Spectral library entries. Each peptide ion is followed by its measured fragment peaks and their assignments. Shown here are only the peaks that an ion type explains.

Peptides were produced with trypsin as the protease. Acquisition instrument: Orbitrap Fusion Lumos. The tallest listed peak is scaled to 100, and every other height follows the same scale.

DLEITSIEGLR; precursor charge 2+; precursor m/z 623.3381
175.119 8 y1
187.144 2 internal IT-CO
189.087 1 internal TS
197.128 4 internal IT-H2O
201.124 57 a2
215.139 10 internal IT
225.124 1 internal LE-H2O
229.119 37 b2
243.135 5 internal LE
328.199 1 y3-NH3
330.166 2 a3
340.151 1 b3-H2O
345.226 12 y3
358.161 27 b3
457.243 2 y4-NH3
471.246 1 b4
474.268 11 y4
587.352 11 y5
656.369 1 y6-H2O
674.385 36 y6
757.423 3 y7-H2O
758.410 2 y7-NH3
775.432 100 y7
870.504 3 y8-H2O
888.517 60 y8
999.548 5 y9-H2O
1017.559 40 y9
Reliability: confident, 99%

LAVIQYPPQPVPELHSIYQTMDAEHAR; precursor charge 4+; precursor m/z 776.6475
157.133 9 a2
175.119 14 y1
185.128 31 b2
226.118 20 internal PQ
227.103 12 internal PE
242.149 15 internal IQ
246.155 15 y2
284.197 35 b3
323.171 30 internal PPQ
340.186 8 internal PEL
383.213 18 y3
405.213 9 internal IQY
519.290 16 internal PPQPV
583.293 43 y5
688.398 16 b6
698.318 21 y6
829.359 19 y7
930.405 44 y8
1047.497 10 y18^2+
1058.464 31 y9
1208.580 10 y21^2+
1221.520 93 y10
1334.611 30 y11
1421.640 61 y12
1540.689 10 y13-H2O
1558.701 42 y13
1671.783 10 y14
1879.862 25 y16-H2O
1897.873 100 y16
2093.986 37 y18
Reliability: confident, 99%

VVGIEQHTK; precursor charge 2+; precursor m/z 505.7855
110.071 2 imm H
129.102 6 y1-H2O
130.086 2 y1-NH3
143.118 5 internal GI-CO
147.113 6 y1
171.113 2 internal GI
171.149 48 a2
199.144 14 b2
239.114 3 internal HT
248.161 5 y2
256.166 7 b3
258.108 1 internal EQ
266.124 1 internal QH
367.210 5 y3-H2O
377.158 1 internal EQH-H2O
385.220 14 y3
395.169 2 internal EQH
495.269 4 y4-H2O
496.252 4 y4-NH3
513.279 6 y4
624.312 7 y5-H2O
642.323 20 y5
737.397 2 y6-H2O
755.406 8 y6
794.418 17 y7-H2O
812.431 100 y7
911.495 22 y8
Reliability: confident, 99%

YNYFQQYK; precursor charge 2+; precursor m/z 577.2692
120.080 83 imm F
129.102 13 y1-H2O
130.086 6 y1-NH3
136.076 100 imm Y
147.113 11 y1
250.119 13 a2
261.087 14 b2-NH3
278.114 32 b2
310.176 12 y2
404.193 7 internal FQQ
420.223 8 y3-H2O
421.210 15 y3-NH3
438.234 10 y3
439.198 7 internal YFQ
441.177 4 b3
548.283 10 y4-H2O
549.267 24 y4-NH3
566.293 13 y4
696.333 3 y5-NH3
713.360 37 y5
859.399 7 y6-NH3
876.419 42 y6
973.442 14 y7-NH3
990.468 22 y7
Reliability: confident, 99%

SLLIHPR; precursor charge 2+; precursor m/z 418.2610
110.071 12 imm H
112.087 4 imm R-NH3
173.129 89 a2
175.119 42 y1
199.181 12 internal LL-CO
201.124 35 b2
227.175 3 internal LL
251.151 7 internal IH
255.145 16 y2-NH3
272.172 41 y2
314.208 6 b3
364.235 14 internal LIH
392.204 7 y3-NH3
409.233 67 y3
522.315 96 y4
618.375 5 y5-NH3
635.399 100 y5
Reliability: confident, 99%